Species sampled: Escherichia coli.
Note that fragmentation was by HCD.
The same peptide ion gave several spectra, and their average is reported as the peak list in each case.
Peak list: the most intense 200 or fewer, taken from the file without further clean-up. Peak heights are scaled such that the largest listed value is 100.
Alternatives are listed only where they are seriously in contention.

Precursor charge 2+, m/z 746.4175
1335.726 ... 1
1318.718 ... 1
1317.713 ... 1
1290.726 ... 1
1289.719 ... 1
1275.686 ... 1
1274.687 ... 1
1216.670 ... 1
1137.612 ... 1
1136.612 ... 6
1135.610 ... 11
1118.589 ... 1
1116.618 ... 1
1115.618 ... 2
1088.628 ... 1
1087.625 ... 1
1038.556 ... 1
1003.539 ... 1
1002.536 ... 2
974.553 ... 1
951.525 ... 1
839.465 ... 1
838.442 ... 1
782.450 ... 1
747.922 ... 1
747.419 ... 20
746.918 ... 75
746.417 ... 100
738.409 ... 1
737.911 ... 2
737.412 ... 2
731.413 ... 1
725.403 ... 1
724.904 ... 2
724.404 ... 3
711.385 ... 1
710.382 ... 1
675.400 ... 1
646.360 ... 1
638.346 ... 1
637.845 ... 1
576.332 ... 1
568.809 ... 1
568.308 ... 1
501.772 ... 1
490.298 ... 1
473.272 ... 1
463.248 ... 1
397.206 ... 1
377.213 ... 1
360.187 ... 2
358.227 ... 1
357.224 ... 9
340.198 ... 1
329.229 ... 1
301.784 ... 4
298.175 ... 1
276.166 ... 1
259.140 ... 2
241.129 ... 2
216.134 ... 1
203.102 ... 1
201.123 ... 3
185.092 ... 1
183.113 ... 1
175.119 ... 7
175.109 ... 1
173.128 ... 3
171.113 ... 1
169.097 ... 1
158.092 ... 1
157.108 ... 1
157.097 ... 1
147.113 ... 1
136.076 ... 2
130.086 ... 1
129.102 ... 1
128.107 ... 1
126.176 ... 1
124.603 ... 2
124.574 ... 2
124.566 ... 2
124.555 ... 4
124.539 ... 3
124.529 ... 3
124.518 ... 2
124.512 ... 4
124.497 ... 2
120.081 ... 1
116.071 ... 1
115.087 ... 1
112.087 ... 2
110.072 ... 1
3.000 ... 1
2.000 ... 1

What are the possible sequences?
{"VTRPSLQGYITTR": 0.99}

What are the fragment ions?
746.417 [p²⁺] | 746.918 [p²⁺+i] | 747.419 [p²⁺+2i] | 1135.610 [y10] | 357.224 [b3] | 175.119 [y1] | 1136.612 [y10+i] | 201.123 [b2] | 173.128 [a2] | 737.911 [p-NH3²⁺] | 136.076 [Y immonium] | 737.412 [p-H2O²⁺] | 1002.536 [b9] | 360.187 [y3-NH3] | 1115.618 [b10] | 112.087 [R-NH3 immonium] | 259.140 [y2-NH3] | 1137.612 [y10+2i] | 710.382 [y6] | 838.442 [y7] | 358.227 [b3+i] | 568.308 [y10²⁺] | 158.092 [y1-NH3] | 839.465 [b8] | 738.409 [p-NH3²⁺+i] | 1087.625 [a10] | 1116.618 [b10+i] | 637.845 [y11-NH3²⁺] | 329.229 [a3] | 340.198 [b3-NH3] | 974.553 [a9] | 568.809 [y10²⁺+i] | 185.092 [internal PS] | 1003.539 [b9+i] | 1317.713 [b12] | 1216.670 [b11] | 782.450 [b7] | 1038.556 [y9] | 377.213 [y3] | 276.166 [y2] | 203.102 [internal TT] | 1289.719 [a12] | 638.346 [y11-NH3²⁺+i] | 157.108 [y1-H2O] | 1274.687 [y11-NH3] | 183.113 [b2-H2O] | 951.525 [y8] | 646.360 [y11²⁺] | 1318.718 [b12+i] | 747.922 [p²⁺+3i] | 490.298 [y4] | 501.772 [b9²⁺] | 711.385 [y6+i] | 298.175 [internal PSL] | 1088.628 [a10+i] | 157.097 [internal PS-CO] | 1275.686 [y11-NH3+i] | 175.109 [internal TT-CO] | 1290.726 [a12+i] | 473.272 [y4-NH3] | 1118.589 [y10-NH3]

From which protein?
Quinone oxidoreductase 1 (qorA, P28304), residues 261 to 273.

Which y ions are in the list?
y1, y2, y3, y4, y6, y7, y8, y9, y10 and y11.